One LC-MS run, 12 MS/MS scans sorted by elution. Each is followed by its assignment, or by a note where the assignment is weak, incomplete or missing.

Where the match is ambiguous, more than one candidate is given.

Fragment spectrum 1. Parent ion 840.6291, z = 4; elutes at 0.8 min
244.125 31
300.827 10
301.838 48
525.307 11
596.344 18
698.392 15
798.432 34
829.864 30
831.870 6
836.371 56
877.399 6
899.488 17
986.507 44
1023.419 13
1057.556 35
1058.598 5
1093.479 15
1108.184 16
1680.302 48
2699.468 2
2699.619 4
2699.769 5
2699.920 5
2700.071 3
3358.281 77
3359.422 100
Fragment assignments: no assignments
Shortlist: none found

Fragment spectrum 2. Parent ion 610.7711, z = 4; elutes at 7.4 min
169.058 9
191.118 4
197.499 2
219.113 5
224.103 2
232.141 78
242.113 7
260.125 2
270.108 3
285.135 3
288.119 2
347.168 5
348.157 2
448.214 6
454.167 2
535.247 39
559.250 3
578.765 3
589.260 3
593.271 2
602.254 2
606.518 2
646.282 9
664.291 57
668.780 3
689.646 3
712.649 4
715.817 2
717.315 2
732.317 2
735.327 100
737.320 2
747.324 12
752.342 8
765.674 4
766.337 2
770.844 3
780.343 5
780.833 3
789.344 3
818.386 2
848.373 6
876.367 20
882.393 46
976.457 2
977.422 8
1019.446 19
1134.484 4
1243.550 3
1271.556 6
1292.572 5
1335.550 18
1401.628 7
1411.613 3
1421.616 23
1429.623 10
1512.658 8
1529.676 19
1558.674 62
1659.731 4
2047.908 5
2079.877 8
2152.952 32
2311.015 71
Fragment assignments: no assignments
Shortlist: unidentified

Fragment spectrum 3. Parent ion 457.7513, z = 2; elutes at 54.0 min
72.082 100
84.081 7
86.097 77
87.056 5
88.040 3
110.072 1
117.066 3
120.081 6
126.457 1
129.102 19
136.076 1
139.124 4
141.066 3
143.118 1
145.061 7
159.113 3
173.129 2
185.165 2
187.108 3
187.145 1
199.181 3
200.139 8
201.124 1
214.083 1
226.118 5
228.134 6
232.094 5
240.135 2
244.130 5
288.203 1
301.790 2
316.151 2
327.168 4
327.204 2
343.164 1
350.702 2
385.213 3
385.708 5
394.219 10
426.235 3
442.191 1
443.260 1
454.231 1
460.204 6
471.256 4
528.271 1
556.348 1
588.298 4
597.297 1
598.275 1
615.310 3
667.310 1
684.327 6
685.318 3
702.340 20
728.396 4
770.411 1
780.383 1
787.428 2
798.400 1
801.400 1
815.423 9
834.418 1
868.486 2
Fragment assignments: {"72.082": "imm V", "84.081": "imm K-NH3", "86.097": "imm L/I", "110.072": "imm H", "129.102": "y1-H2O", "159.113": "a2", "173.129": "internal SL-CO", "187.108": "b2", "201.124": "internal SL", "597.297": "y5-H2O", "598.275": "y5-NH3", "615.310": "y5", "728.396": "y6", "798.400": "y7-NH3", "815.423": "y7"}
Shortlist:
  VSLEHTTK [0.30]
  other [0.70]

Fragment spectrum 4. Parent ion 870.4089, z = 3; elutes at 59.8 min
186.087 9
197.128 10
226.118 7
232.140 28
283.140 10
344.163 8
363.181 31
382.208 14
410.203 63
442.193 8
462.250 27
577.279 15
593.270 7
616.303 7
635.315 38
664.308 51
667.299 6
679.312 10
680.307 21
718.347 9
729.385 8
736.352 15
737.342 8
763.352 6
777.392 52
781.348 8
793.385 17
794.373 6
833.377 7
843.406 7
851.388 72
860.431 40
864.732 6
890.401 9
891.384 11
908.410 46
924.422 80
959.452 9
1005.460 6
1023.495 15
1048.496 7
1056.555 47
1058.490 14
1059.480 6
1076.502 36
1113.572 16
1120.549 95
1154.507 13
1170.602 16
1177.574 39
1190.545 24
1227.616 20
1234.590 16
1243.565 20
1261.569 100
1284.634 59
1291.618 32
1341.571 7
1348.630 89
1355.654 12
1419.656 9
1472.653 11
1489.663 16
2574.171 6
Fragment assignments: no assignments
Shortlist: none found

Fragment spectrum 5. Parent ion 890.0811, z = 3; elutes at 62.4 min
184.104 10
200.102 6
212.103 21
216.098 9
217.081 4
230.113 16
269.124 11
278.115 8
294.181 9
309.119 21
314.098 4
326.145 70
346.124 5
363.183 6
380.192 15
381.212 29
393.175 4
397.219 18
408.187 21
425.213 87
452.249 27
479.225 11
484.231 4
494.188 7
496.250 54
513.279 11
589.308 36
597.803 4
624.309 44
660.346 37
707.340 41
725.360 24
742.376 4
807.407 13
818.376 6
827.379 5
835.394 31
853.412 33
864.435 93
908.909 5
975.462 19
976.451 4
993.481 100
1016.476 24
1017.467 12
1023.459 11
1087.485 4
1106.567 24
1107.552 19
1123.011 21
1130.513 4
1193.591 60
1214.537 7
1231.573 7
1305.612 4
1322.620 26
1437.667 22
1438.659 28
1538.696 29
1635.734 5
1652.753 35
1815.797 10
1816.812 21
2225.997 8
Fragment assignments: no assignments
Shortlist: unidentified

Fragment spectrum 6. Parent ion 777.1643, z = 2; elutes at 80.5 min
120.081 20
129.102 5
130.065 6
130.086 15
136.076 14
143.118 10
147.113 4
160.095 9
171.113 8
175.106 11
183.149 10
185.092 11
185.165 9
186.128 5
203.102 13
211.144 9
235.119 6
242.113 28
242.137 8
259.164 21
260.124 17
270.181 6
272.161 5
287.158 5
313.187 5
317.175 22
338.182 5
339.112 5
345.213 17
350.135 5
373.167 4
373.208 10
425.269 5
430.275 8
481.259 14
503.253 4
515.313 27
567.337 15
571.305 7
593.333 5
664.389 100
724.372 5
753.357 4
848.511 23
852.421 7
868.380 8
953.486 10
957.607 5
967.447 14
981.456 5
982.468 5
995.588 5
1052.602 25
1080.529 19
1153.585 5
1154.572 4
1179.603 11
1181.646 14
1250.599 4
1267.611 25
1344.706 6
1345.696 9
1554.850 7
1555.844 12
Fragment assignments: no assignments
Shortlist: unassigned
A peptide near this m/z would explain some peaks: TTGIVLDSGDGVTHVVPIYEGFALPHAIAR (4+, m/z 777.16): b2 203.102, b3 260.124, b4 373.208, y4 430.275, y5 567.337, y6 664.389, y8 848.511, y10 1052.602, y11 1181.646, y12 1344.706, y14 1554.850

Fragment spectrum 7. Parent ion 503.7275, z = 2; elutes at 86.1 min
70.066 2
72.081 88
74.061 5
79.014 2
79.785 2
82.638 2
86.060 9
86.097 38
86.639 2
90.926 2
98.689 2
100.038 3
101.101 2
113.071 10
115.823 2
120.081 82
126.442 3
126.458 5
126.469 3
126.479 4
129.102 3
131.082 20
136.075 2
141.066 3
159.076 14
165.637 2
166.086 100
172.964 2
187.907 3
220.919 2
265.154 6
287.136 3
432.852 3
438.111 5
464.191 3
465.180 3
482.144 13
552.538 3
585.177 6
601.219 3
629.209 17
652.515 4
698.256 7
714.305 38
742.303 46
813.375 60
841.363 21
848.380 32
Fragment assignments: no assignments
Shortlist: no confident match

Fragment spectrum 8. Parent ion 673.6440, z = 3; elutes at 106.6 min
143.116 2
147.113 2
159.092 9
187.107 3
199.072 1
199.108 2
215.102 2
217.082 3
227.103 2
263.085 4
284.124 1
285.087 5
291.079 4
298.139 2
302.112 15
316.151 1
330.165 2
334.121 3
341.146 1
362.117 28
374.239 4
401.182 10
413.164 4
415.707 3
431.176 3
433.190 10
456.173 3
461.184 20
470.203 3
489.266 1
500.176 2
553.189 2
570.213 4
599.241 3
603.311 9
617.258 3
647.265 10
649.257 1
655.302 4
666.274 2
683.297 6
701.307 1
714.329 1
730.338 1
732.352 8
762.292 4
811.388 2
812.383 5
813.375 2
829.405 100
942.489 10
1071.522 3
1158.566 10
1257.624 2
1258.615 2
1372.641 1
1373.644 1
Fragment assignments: no assignments
Shortlist: unknown

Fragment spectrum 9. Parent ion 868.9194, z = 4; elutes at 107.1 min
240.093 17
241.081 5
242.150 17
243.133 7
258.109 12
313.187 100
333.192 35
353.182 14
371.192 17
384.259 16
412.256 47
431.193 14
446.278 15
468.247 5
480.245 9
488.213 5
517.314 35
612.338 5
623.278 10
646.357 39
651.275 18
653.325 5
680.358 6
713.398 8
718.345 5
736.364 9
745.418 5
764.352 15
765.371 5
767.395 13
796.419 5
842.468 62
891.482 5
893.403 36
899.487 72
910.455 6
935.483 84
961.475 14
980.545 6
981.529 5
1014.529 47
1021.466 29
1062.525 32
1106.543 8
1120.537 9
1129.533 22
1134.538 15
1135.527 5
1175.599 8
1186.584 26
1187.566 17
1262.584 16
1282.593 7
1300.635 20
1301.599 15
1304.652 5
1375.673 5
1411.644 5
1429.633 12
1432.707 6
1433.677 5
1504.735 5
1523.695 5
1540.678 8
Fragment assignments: no assignments
Shortlist: unknown
A peptide near this m/z would explain some peaks: ASEGPLAGILAYTEDEVVSSDM[+15.9949]NGNPASSIFDAK (4+, m/z 868.66): y4 480.245, y6 680.358, y7 767.395, b9 796.419, y9 935.483, b11 980.545, y11 1106.543

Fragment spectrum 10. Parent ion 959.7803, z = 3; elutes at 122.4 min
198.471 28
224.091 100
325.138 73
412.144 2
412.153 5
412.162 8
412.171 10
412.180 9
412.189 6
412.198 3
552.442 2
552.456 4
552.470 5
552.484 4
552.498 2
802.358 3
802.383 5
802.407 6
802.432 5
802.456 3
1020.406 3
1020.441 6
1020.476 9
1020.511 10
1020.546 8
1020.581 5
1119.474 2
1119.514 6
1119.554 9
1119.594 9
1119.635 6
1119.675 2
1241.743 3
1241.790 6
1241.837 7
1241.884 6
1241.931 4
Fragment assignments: no assignments
Shortlist: no confident match

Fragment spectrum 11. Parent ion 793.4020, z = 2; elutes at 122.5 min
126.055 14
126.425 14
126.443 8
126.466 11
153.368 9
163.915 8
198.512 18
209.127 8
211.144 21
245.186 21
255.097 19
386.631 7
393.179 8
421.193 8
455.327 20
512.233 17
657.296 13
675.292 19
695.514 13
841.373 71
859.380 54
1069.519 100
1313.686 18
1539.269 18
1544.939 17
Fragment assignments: no assignments
Shortlist: no peptide assigned

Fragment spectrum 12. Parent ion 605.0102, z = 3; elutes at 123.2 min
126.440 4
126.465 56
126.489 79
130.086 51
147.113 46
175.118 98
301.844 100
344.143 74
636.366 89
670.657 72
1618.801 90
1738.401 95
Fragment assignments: no assignments
Shortlist: no confident match

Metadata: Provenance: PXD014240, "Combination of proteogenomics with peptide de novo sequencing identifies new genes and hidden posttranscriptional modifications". The sample was sourced from Sordaria macrospora. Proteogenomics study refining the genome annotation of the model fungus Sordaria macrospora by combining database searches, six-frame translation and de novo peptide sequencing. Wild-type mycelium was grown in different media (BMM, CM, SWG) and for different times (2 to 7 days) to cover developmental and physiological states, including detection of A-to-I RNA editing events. Experimental condition: strain: R19027 (wild type); genotype: wild type; genome: PRJNA391581; material: mycelium; time: 7 days; medium: BMM liquid medium; method: trypsin digestion, pH 8. Peptides were produced with trypsin as the protease.